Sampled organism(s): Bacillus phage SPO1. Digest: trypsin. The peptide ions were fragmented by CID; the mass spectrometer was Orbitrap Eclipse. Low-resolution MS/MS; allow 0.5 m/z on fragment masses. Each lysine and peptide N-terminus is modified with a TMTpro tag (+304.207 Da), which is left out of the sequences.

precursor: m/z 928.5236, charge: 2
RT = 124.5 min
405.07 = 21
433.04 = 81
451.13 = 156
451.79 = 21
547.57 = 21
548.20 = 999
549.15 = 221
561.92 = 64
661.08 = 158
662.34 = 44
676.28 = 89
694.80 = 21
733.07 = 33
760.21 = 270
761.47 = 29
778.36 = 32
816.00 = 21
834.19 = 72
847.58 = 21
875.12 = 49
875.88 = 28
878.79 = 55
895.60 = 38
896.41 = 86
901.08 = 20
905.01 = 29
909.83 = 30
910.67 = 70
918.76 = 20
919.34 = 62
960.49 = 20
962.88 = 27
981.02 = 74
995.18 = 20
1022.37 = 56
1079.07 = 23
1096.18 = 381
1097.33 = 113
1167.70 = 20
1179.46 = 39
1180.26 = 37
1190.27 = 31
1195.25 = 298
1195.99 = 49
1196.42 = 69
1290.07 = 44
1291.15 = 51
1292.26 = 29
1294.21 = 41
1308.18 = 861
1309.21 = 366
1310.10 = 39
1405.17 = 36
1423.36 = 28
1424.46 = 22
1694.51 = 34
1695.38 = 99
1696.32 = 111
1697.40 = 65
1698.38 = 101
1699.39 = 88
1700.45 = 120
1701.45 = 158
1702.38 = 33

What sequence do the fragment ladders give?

For the precursor at m/z 928.5236 in charge state 2+, the neutral mass is 1855.033 Da.

Here is the y series, read from the C-terminus and starting from water plus a proton (19.018):
y1 451.13: +432.11 = K(+304.21)
y2 548.20: +97.07 = P
y3 661.08: +112.88 = L/I
y4 760.21: +99.13 = V
y5 875.12: +114.91 = D
y6 1022.37: +147.25 = F
y(n) 1423.36: +400.99 = an unresolved gap
Whole peptide (MH+) minus the last y ion: 432.68 = Q with the terminal +304.21

b-ion series, N-terminus onward, starting at 1.007 (a proton):
b1 433.04: +432.03 = Q with the terminal +304.21
b2 561.92: +128.88 = E
b3 676.28: +114.36 = N
b4 733.07: +56.79 = G
b5 834.19: +101.12 = T
b6 981.02: +146.83 = F
b7 1096.18: +115.16 = D
b8 1195.25: +99.07 = V
b9 1308.18: +112.93 = L/I
Mass difference, last b ion to MH+ minus H2O: 529.85 = a gap, perhaps K(+304.21) + P

We match the spectrum to QENGTFDVLPK, calculated mass 1855.034 Da. The steps do not tell L from I, so the letters chosen there are not shown by the ladders.

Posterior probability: 0.99
Fragment assignments:
a1 405.07
b1 433.04
y1 451.13
y2 548.20
y2 isotope 549.15
b2 561.92
y3 661.08
b3 676.28
b4 733.07
y4 760.21
b5-H2O 816.00
b5 834.19
y5 875.12
prec-H2O++ 919.34
b6 981.02
y6 1022.37
b7-NH3 1079.07
b7 1096.18
b7 isotope 1097.33
b8 1195.25
b9 1308.18
b9 isotope 1309.21
y10 1423.36
y10 isotope 1424.46